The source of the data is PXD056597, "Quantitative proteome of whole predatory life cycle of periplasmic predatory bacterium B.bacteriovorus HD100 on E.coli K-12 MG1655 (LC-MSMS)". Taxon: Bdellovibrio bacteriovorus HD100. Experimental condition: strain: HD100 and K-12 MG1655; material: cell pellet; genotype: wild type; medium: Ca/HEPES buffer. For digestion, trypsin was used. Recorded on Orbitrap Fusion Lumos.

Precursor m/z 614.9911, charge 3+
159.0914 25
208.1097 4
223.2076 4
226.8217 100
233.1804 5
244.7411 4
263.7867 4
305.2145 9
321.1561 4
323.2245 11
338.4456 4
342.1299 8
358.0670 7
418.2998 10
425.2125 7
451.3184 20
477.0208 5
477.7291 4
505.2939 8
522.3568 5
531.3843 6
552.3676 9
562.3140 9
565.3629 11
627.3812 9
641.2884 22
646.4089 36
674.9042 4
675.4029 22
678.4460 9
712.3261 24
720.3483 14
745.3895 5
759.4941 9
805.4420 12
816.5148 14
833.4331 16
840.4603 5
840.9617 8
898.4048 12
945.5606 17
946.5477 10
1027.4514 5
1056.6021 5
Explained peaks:
mz,ion
425.2125,y3
641.2884,y5
712.3261,y6
898.4048,y7
1027.4514,y8
418.2998,b1
531.3843,b2
646.4089,b3
759.4941,b4
816.5148,b5
945.5606,b6
321.1561,y2-NH3
159.0914,immonium W
305.2145,tag ion
Top candidate: [+304.2071]-LIDLGEWASESYR
Posterior probability: 99%
Formula: C77[13C]7H128N18[15N]2O26
Calculated monoisotopic mass: 1841.9484 Da
Intensity explained: 37%
Bond coverage: 9 of 12
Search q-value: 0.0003
Taxon: Bdellovibrio bacteriovorus
Probable co-eluting peptide: [+304.2071]-AEGLITTNLPELLR [z=3] - b2 505.2939, b3 562.3140, y5 627.3812, b4 675.4029, y9 1056.6021